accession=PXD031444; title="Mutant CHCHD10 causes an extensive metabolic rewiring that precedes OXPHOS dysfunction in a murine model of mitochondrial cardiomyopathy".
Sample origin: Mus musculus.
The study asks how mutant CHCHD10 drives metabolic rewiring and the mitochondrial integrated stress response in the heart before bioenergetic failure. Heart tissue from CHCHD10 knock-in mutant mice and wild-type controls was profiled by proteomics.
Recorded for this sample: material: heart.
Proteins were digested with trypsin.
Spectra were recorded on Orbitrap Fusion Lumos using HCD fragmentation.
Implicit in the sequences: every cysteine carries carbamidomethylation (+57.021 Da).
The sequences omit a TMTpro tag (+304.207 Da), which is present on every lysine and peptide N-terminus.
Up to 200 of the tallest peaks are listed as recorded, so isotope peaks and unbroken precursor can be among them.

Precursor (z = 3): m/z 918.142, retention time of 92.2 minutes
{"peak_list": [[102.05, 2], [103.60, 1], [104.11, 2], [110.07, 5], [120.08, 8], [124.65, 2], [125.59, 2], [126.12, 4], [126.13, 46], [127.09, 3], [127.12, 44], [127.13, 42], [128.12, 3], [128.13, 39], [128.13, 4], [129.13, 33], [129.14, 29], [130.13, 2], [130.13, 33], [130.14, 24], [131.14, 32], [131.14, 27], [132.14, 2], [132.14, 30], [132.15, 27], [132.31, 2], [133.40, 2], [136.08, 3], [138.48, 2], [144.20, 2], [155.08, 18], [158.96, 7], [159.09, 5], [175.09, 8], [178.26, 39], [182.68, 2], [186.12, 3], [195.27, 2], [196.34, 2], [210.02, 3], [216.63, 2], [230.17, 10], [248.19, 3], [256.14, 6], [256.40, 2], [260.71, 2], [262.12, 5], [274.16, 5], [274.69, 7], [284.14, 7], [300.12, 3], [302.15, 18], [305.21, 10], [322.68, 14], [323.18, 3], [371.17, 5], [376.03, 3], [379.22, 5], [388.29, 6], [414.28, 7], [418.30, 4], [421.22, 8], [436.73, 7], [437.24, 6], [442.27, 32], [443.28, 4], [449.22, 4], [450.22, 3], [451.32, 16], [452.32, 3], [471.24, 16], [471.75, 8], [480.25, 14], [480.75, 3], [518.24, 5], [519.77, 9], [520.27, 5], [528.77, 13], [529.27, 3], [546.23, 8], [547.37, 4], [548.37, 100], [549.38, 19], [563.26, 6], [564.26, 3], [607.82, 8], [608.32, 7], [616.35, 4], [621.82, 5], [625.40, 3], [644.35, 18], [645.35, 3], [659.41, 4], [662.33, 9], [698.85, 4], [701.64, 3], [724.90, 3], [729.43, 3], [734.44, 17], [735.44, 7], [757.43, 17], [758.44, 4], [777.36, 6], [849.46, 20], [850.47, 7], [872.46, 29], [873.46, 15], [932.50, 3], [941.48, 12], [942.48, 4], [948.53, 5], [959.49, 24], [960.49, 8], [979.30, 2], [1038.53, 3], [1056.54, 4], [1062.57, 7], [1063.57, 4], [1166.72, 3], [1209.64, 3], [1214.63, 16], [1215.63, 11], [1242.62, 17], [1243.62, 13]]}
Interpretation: HW[+15.9949]LDSPWPGFFNVDGEPK (prob. 90%)
Modifications: oxidation on W2; Chemical formula: C118[13C]14H184N26[15N]4O34; Calculated monoisotopic mass: 2751.3942 Da; Intensity explained: 85%; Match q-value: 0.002; Observed mass: 2751.404 Da
Peak assignments: y1 451.32; y2 548.37; y2 2+ 274.69; y4 734.44; y5 849.46; y6 948.53; y7 1062.57; y8 1209.64; b1 442.27; b2 644.35; b2 2+ 322.68; b3 757.43; b3 2+ 379.22; b4 872.46; b4 2+ 436.73; b5 959.49; b5 2+ 480.25; b6 1056.54; b6 2+ 528.77; b7 1242.62; b7 2+ 621.82; b9 2+ 698.85; y3-H2O 659.41; b5-H2O 941.48; b5-H2O 2+ 471.24; b6-H2O 1038.53; b6-H2O 2+ 519.77; a1 414.28; a2 616.35; a3 729.43; a7 1214.63; int(PG-CO) 127.09; int(PG) 155.08; int(PW-CO) 256.14; int(FN) 262.12; int(PW) 284.14; int(DSP) 300.12; int(PGF) 302.15; int(SPW) 371.17; int(PGFFN) 563.26; int(PGFFNV) 662.33; E immonium 102.05; H immonium 110.07; F immonium 120.08; W immonium 159.09; tag ion 305.21; tag reporter 126.12; tag reporter 126.13; tag reporter 127.12; tag reporter 127.13; tag reporter 128.12; tag reporter 128.13; tag reporter 128.13; tag reporter 129.13; tag reporter 129.14; tag reporter 130.13; tag reporter 130.13; tag reporter 130.14; tag reporter 131.14; tag reporter 131.14; tag reporter 132.14; tag reporter 132.14; tag reporter 132.15; b2 2+ isotope 323.18; b4 2+ isotope 437.24; b1 isotope 443.28; y1 isotope 452.32; b5-H2O 2+ isotope 471.75; b5 2+ isotope 480.75; b6-H2O 2+ isotope 520.27; b6 2+ isotope 529.27; y2 isotope 549.38; int(PGFFN) isotope 564.26; b2 isotope 645.35; y4 isotope 735.44; y5 isotope 850.47; b4 isotope 873.46; b5 isotope 960.49; y7 isotope 1063.57; a7 isotope 1215.63; b7 isotope 1243.62